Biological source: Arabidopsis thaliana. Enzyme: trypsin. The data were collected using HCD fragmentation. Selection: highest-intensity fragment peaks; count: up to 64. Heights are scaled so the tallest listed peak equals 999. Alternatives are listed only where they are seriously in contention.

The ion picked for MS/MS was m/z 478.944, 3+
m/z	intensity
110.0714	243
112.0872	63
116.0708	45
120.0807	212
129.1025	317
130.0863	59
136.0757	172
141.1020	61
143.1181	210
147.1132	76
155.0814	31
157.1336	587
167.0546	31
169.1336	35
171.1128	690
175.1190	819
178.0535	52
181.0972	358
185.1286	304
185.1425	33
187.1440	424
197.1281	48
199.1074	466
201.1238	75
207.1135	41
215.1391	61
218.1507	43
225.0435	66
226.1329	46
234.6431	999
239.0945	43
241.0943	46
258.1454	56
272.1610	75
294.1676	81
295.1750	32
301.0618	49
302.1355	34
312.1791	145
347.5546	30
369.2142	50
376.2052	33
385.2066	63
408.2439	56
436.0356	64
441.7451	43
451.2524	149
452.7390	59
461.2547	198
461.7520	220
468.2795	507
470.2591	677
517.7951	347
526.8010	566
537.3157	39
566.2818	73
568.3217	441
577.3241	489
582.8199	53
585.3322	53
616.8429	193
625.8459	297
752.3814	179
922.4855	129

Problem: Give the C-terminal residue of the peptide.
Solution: Arginine, i.e. R.

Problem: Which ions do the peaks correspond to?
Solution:
175.1190 y(1) +R
468.2795 y(3) +HR
234.6431 y(3)(2+)
385.2066 y(6)(2+) +SVD
441.7451 y(7)(2+) +I
470.2591 y(8)(2+) +G
526.8010 y(9)(2+) +I
577.3241 y(10)(2+) +T
625.8459 y(11)(2+) +P
185.1286 b(2) +LA
451.2524 y(3)-NH3
226.1329 y(3)-NH3(2+)
566.2818 y(4)-NH3
752.3814 y(6)-NH3
376.2052 y(6)-H2O(2+)
922.4855 y(8)-NH3
461.2547 y(8)-H2O(2+)
517.7951 y(9)-H2O(2+)
568.3217 y(10)-H2O(2+)
616.8429 y(11)-H2O(2+)
157.1336 a(2)
143.1181 int. IG-CO
171.1128 int. IG
181.0972 int. PT-H2O
187.1440 int. TI-CO
197.1281 int. TI-H2O
199.1074 int. PT
201.1238 int. IS
215.1391 int. TI
258.1454 int. GIS
272.1610 int. TIG
294.1676 int. HR
302.1355 int. SVD
369.2142 int. PTIG
110.0714 H immonium
112.0872 R-NH3 immonium
461.7520 y(8)-H2O(2+) isotope

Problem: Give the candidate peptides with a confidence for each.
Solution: LAPTIGISVDHRR (near certain, 99%)

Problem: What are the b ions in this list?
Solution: b2.

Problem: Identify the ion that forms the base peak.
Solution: The annotation at m/z 234.6431 is y(3)(2+), which stands for the last 3 residues (HRR), charge 2+.